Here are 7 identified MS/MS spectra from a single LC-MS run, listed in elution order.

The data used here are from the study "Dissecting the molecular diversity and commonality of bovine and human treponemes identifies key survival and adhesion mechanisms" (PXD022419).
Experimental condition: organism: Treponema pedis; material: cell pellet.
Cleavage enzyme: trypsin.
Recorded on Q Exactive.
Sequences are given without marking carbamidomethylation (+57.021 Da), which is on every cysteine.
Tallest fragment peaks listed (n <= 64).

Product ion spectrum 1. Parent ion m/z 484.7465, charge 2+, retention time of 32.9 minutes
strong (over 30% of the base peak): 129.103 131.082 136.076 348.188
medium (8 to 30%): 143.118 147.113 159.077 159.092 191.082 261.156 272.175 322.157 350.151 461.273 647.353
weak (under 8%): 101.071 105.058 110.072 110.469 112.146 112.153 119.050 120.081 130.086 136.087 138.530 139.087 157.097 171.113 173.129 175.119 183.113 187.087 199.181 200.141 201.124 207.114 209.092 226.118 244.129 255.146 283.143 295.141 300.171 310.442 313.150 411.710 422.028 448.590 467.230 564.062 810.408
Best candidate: SAYWISNK
Match confidence: high, 99%
Chemical formula: C45H65N11O13
Precursor error: +2.2 ppm
Matched intensity: 76%
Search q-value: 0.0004
Protein match: adenosylhomocysteine nucleosidase (TPE_0492, S5ZY84)
Measured neutral mass: 967.478 Da
Order not fixed by the main ion series: S1-A2
Fragment annotation:
147.113: y1
261.156: y2
348.188: y3
461.273: y4
647.353: y5
159.077: b2
129.103: y1-H2O
130.086: y1-NH3
244.129: y2-NH3
131.082: a2
173.129: int. IS-CO
183.113: int. IS-H2O
201.124: int. IS
272.175: int. WI-CO
300.171: int. WI
322.157: int. YW-CO
350.151: int. YW
136.076: Y immonium
159.092: W immonium

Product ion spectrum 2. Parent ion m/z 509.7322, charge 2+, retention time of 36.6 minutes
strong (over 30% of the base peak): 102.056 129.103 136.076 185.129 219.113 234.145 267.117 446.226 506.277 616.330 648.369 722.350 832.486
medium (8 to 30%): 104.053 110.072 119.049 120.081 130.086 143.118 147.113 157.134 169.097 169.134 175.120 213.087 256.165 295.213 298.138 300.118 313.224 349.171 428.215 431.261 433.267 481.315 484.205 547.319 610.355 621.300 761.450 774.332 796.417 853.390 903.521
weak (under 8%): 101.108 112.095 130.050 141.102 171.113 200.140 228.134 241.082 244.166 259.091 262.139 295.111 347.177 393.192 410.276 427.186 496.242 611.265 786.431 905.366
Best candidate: IMYDSFDK
Match confidence: fairly high, 90%
Chemical formula: C46H67N9O15S
Precursor error: +2.1 ppm
Matched intensity: 17%
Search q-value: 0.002
Protein match: Small ribosomal subunit protein uS7 (rpsG, S6A1W2)
Measured neutral mass: 1017.450 Da
Order not fixed by the main ion series: S5-F6
Fragment annotation:
147.113: y1
262.139: y2
496.242: y4
611.265: y5
774.332: y6
905.366: y7
129.103: y1-H2O
130.086: y1-NH3
101.108: K immonium
104.053: M immonium
120.081: F immonium
136.076: Y immonium
Apparently also in the isolation window: KAIPAEEGLGLPDSK, 3+, precursor 508.95. Ions: b2 200.140, y2 234.145, b3 313.224, y3 349.171, b4 410.276, y4 446.226, b5 481.315, b6 610.355, y6 616.330, y8 786.431, b8 796.417

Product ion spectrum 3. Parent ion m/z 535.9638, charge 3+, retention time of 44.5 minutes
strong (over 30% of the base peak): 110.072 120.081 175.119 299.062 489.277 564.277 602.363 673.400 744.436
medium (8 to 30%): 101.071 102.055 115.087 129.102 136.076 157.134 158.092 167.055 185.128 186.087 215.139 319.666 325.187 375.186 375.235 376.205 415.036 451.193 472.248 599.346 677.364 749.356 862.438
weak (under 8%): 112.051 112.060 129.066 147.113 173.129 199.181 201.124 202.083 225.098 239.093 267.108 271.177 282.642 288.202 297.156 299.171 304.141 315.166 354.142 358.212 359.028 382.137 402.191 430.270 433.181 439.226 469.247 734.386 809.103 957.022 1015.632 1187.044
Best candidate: LPSHEIGQAALNSLR
Match confidence: high, 99%
Chemical formula: C69H116N22O22
Precursor error: +3.8 ppm
Matched intensity: 65%
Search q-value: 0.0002
Protein match: 2-dehydro-3-deoxy-phosphogluconate aldolase (TPE_0516, S5ZKA0)
Measured neutral mass: 1604.870 Da
Order not fixed by the main ion series: L1-E5
Fragment annotation:
175.119: y1
288.202: y2
375.235: y3
489.277: y4
602.363: y5
673.400: y6
744.436: y7
564.277: b5
282.642: b5++
677.364: b6
734.386: b7
862.438: b8
158.092: y1-NH3
271.177: y2-NH3
358.212: y3-NH3
472.248: y4-NH3
157.134: int. AL-CO
173.129: int. SL-CO
185.128: int. AL
186.087: int. GQ
201.124: int. SL
202.083: int. NS
225.098: int. SH
267.108: int. HE
297.156: int. LNS-H2O
299.171: int. IGQ
315.166: int. LNS
354.142: int. SHE
451.193: int. PSHE
101.071: Q immonium
102.055: E immonium
110.072: H immonium

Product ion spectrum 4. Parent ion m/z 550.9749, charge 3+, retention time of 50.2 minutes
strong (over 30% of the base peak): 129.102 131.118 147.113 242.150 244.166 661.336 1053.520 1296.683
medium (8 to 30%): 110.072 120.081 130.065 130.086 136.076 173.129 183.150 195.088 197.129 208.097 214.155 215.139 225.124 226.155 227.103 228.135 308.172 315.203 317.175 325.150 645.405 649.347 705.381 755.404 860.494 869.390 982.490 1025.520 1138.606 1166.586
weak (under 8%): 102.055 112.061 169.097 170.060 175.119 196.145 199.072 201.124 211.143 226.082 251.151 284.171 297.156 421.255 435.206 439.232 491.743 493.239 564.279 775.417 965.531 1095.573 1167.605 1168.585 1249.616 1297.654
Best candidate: LQLPEEIRDEIAPK
Match confidence: fairly high, 90%
Chemical formula: C73H123N19O24
Precursor error: +2.4 ppm
Matched intensity: 40%
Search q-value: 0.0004
Protein match: ATP-dependent protease ATPase subunit HslU (hslU, S5ZW75)
Measured neutral mass: 1649.903 Da
Order not fixed by the main ion series: L1-Q2, P4-I11
Fragment annotation:
147.113: y1
244.166: y2
315.203: y3
1296.683: y11
705.381: y12++
242.150: b2
129.102: y1-H2O
130.086: y1-NH3
226.155: y2-H2O
225.124: b2-NH3
214.155: a2
102.055: E immonium

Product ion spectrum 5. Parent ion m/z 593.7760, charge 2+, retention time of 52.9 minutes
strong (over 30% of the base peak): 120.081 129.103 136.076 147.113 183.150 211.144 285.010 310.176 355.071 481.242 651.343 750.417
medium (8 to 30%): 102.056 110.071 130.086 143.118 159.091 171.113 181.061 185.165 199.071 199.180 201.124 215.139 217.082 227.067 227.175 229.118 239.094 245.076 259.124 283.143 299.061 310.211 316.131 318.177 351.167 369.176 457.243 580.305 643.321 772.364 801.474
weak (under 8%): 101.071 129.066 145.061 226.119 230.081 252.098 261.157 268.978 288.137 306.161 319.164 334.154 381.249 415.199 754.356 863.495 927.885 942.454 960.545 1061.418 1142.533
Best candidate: EDAVEWFYK
Match confidence: high, 99%
Chemical formula: C57H75N11O17
Precursor error: +2.7 ppm
Matched intensity: 36%
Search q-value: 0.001
Protein match: Uncharacterized protein (TPE_0738, S6A854)
Measured neutral mass: 1185.537 Da
Order not fixed by the main ion series: E1-D2, A3-V4
Fragment annotation:
147.113: y1
310.176: y2
457.243: y3
643.321: y4
772.364: y5
245.076: b2
129.103: y1-H2O
130.086: y1-NH3
754.356: y5-H2O
227.067: b2-H2O
102.056: a1
217.082: a2
415.199: int. VEW
120.081: F immonium
136.076: Y immonium
159.091: W immonium
Apparently also in the isolation window: LLPIVAVYGNK, 2+, precursor 593.87. Ions: b2 227.175, y2 261.157, y3 318.177, y4 481.242, y5 580.305, y6 651.343, y7 750.417, y8 863.495, y9 960.545

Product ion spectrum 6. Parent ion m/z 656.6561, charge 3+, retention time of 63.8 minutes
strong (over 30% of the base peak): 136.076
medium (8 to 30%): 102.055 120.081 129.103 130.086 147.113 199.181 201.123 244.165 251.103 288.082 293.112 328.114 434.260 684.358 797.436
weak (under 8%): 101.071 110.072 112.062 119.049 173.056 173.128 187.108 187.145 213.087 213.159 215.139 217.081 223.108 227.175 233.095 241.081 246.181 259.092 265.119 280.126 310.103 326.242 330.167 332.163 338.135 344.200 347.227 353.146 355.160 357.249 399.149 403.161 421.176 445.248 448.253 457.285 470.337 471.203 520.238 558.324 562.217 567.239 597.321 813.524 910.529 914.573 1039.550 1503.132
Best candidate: EESAYSVYEIISYSTVK
Match confidence: high, 99%
Chemical formula: C89H134N18O32
Precursor error: +2.7 ppm
Matched intensity: 67%
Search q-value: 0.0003
Protein match: Uncharacterized protein (TPE_2369, S6A1Q5)
Measured neutral mass: 1966.946 Da
Order not fixed by the main ion series: S3-Y8
Fragment annotation:
147.113: y1
246.181: y2
347.227: y3
434.260: y4
597.321: y5
684.358: y6
797.436: y7
910.529: y8
1039.550: y9
259.092: b2
129.103: y1-H2O
130.086: y1-NH3
241.081: b2-H2O
328.114: b3-H2O
399.149: b4-H2O
562.217: b5-H2O
102.055: a1
173.128: int. IS-CO
187.108: int. SV
199.181: int. II-CO
201.123: int. IS
217.081: int. ES
223.108: int. YS-CO
227.175: int. II
251.103: int. YS
265.119: int. YE-CO
293.112: int. YE
338.135: int. SYS
136.076: Y immonium

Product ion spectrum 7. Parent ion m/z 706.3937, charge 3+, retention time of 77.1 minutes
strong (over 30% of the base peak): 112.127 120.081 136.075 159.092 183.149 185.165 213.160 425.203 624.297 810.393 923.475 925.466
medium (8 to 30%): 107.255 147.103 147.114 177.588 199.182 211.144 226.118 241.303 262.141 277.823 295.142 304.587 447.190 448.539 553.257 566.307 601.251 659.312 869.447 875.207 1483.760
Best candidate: IVPIPGASAFGAIISVAGAYDK
Match confidence: fairly high, 90%
Chemical formula: C99H157N23O28
Precursor error: +1.1 ppm
Matched intensity: 57%
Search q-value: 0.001
Protein match: Ribosomal RNA small subunit methyltransferase I (rsmI, S5ZL74)
Measured neutral mass: 2116.159 Da
Order not fixed by the main ion series: I1-V2, P3-I13, S15-V16, G18-A19
Fragment annotation:
147.114: y1
262.141: y2
425.203: y3
553.257: y5
624.297: y6
810.393: y8
923.475: y9
213.160: b2
185.165: a2
183.149: int. PI-CO
211.144: int. PI
226.118: int. PGA
120.081: F immonium
136.075: Y immonium